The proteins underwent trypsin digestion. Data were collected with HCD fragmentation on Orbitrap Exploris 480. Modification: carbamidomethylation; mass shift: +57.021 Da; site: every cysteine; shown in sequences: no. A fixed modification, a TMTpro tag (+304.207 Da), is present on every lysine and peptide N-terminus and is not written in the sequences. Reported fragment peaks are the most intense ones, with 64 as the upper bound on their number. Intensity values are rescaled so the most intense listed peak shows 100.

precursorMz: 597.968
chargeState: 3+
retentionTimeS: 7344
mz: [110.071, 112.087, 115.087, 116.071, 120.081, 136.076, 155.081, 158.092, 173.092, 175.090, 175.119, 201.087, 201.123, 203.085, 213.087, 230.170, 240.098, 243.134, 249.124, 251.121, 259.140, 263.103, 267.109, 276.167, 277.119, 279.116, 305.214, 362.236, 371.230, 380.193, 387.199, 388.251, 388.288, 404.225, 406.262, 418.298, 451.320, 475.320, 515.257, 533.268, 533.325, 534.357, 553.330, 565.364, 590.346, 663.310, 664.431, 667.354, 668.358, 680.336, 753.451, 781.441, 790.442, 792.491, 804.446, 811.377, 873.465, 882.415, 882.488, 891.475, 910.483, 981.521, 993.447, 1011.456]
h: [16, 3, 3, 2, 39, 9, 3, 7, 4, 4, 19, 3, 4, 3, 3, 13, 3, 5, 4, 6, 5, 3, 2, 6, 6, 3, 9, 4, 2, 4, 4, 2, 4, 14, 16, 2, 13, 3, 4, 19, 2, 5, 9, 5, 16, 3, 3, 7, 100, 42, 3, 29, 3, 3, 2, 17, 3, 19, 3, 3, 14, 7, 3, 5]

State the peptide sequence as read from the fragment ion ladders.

The precursor is at m/z 597.968, its charge is 3+, and its neutral mass is 1790.882 Da.

y series | from C-terminus | start H2O + H+ (19.018):
y1 175.119: +156.101 = R
y2 276.167: +101.048 = T
y3 404.225: +128.058 = Q
y4 533.268: +129.043 = E
y5 680.336: +147.068 = F
y6 811.377: +131.041 = M
y7 882.415: +71.038 = A
y8 1011.456: +129.041 = E
Remaining mass between the last y ion and MH+: 780.43 = residues not identified by this step

In the b series, reading runs from the N-terminus and begins at a proton (1.007):
b1 406.262: +405.255 = T with the terminal +304.21
b2 553.330: +147.068 = F
b3 668.358: +115.028 = D
b4 781.441: +113.083 = L/I
b5 910.483: +129.042 = E
b6 981.521: +71.038 = A

The match is the peptide TFDLEAMFEQTR. Its calculated mass is 1790.883 Da. These steps cannot tell L from I.

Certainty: secure, 99%
Fragment assignments:
m/z 668.36: b3
m/z 680.34: y5
m/z 120.08: F immonium
m/z 781.44: b4
m/z 175.12: y1
m/z 882.42: y7
m/z 533.27: y4
m/z 811.38: y6
m/z 406.26: b1
m/z 910.48: b5
m/z 404.23: y3
m/z 305.21: cleaved tag
m/z 553.33: b2
m/z 981.52: b6
m/z 158.09: y1-NH3
m/z 251.12: MF-CO internal
m/z 277.12: FE internal
m/z 276.17: y2
m/z 259.14: y2-NH3
m/z 1011.46: y8
m/z 243.13: LE internal
m/z 175.09: AM-CO internal
m/z 387.20: y3-NH3
m/z 515.26: y4-H2O
m/z 249.12: FE-CO internal
m/z 173.09: EA-CO internal
m/z 263.10: FD internal
m/z 753.45: a4
m/z 882.49: a5
m/z 201.09: EA internal
m/z 203.09: AM internal
m/z 279.12: MF internal
m/z 993.45: y8-H2O
m/z 663.31: y5-NH3
m/z 112.09: R-NH3 immonium